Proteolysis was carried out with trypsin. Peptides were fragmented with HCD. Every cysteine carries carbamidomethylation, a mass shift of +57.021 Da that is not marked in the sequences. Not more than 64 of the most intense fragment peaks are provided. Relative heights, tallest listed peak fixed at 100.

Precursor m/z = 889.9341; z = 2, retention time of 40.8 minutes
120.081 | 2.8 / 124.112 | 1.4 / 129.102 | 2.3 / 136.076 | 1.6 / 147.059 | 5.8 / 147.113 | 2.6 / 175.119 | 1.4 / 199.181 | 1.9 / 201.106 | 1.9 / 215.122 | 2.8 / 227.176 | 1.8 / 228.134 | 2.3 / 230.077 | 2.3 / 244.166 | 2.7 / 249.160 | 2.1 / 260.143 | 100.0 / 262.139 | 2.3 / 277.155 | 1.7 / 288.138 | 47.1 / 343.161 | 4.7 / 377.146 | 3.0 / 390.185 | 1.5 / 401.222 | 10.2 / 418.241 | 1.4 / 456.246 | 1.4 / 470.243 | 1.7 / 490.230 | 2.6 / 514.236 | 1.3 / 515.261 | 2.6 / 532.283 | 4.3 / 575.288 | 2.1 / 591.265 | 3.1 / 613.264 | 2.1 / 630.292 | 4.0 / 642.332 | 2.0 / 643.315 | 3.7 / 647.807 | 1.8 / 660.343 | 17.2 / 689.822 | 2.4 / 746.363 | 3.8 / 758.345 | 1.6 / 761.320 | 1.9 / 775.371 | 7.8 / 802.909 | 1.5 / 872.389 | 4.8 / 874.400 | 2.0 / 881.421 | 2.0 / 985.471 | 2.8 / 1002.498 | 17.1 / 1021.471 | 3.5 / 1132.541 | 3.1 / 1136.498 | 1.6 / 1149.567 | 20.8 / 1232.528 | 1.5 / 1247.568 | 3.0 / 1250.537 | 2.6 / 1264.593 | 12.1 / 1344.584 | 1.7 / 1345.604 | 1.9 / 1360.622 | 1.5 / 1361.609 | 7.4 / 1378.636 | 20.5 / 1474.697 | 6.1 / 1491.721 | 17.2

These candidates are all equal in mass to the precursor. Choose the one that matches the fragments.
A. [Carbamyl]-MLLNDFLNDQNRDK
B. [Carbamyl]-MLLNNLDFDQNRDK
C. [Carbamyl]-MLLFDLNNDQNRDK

A.

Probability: 0.99
Peaks accounted for: {"y1": 147.113, "y2": 262.139, "y3": 418.241, "y4": 532.283, "y5": 660.343, "y6": 775.371, "y8": 1002.498, "y9": 1149.567, "y9^2+": 575.288, "y10": 1264.593, "y11": 1378.636, "y11^2+": 689.822, "y12": 1491.721, "y12^2+": 746.363, "y13^2+": 802.909, "b2": 288.138, "b3": 401.222, "b4": 515.261, "b5": 630.292, "b10": 1247.568, "b11": 1361.609, "y1-H2O": 129.102, "y5-H2O": 642.332, "y5-NH3": 643.315, "y6-NH3": 758.345, "y7-NH3": 872.389, "y8-NH3": 985.471, "y9-NH3": 1132.541, "y11-H2O": 1360.622, "y12-NH3": 1474.697, "b5-NH3": 613.264, "b11-NH3": 1344.584, "a1": 147.059, "a2": 260.143, "precursor-NH3^2+": 881.421, "int(LL-CO)": 199.181, "int(LL)": 227.176, "int(LN)": 228.134, "int(ND)": 230.077, "int(LND)": 343.161, "int(NDF)": 377.146, "int(LLND)": 456.246, "int(LNDF)": 490.230, "int(DQNR)": 514.236, "immonium F": 120.081}